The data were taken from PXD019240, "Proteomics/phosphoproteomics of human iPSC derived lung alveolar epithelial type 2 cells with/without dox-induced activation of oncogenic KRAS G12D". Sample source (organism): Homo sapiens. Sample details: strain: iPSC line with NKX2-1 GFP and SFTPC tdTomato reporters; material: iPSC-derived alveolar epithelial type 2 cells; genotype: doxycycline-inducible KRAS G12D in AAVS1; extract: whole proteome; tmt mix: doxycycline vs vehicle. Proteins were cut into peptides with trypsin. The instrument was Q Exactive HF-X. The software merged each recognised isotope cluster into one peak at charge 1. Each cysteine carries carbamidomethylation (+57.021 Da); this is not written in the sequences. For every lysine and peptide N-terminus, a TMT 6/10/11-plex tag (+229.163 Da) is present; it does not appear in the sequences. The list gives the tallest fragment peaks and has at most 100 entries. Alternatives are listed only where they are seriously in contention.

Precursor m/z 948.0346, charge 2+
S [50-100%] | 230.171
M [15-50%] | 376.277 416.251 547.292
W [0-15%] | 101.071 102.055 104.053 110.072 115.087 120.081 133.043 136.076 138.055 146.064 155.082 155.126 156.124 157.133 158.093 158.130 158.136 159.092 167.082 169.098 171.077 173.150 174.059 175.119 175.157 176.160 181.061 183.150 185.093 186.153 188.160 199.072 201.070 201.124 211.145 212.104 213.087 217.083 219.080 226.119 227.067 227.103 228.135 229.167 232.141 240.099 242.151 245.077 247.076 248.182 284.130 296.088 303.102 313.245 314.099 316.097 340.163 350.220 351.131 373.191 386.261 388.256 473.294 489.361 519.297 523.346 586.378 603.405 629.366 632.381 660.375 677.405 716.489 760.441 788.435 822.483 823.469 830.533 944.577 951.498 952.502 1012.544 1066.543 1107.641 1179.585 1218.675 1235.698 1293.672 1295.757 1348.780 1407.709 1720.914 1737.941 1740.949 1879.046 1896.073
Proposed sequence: WMIQYNNLNLK - 0.99
Calculated mass: 1894.0541 Da; Precursor error: +0.3 ppm; Intensity explained: 56%; Observed mass: 1894.055 Da
Marked peaks: 230.171 tag ion | 376.277 y1 | 547.292 b2 | 416.251 b1 | 660.375 b3 | 788.435 b4 | 136.076 imm(Y) | 388.256 a1 | 104.053 imm(M) | 603.405 y3 | 489.361 y2 | 519.297 a2 | 1179.585 b7 | 1107.641 y7 | 944.577 y6 | 101.071 imm(Q) | 830.533 y5 | 716.489 y4 | 632.381 a3 | 159.092 imm(W) | 1235.698 y8 | 760.441 a4 | 1218.675 y8-NH3 | 952.502 b5 13C | 951.498 b5 | 1348.780 y9 | 373.191 int MIQ | 586.378 y3-NH3